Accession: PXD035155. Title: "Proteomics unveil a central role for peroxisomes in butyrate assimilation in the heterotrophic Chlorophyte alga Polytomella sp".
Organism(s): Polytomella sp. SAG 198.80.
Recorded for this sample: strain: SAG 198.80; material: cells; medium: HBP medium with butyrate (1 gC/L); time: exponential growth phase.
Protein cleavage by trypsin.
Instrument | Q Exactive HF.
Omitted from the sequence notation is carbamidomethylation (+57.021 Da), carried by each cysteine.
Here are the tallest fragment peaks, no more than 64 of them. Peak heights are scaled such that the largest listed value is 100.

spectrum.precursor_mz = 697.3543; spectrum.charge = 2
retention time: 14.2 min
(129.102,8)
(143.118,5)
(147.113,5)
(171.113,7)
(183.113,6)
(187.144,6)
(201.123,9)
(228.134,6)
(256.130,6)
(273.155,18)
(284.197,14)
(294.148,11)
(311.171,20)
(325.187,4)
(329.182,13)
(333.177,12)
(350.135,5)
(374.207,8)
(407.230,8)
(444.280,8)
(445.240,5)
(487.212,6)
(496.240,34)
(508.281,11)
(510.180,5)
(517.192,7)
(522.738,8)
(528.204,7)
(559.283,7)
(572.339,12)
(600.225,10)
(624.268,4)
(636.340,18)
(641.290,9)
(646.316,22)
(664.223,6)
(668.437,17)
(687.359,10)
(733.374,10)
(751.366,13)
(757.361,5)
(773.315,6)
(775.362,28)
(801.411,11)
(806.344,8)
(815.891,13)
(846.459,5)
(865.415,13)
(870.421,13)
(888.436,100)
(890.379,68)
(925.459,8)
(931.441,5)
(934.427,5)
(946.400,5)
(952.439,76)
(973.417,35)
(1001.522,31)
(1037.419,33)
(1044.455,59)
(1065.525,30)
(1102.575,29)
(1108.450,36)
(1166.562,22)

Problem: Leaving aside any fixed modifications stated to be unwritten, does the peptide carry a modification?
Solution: Yes, this peptide carries oxidation on M13.

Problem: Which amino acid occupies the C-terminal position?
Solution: Lysine (K).

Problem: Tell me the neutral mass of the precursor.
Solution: 1392.694 Da, the result of (m/z minus 1.00728) times 2.

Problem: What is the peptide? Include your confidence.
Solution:
#1 GAVTISNDGATIM[+15.9949]K | firm, 99%

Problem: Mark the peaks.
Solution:
147.113 y_1
294.148 y_2
407.230 y_3
508.281 y_4
636.340 y_6
751.366 y_7
865.415 y_8
952.439 y_9
1065.525 y_10
1166.562 y_11
228.134 b_3
329.182 b_4
129.102 y_1-18
444.280 y_4-64
572.339 y_6-64
801.411 y_8-64
934.427 y_9-18
1001.522 y_10-64
1102.575 y_11-64
311.171 b_4-18

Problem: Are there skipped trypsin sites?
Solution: There are none.

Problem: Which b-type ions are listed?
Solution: b3 and b4.

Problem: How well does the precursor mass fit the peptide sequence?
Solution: The expected m/z is 697.3532, making the error +1.6 ppm.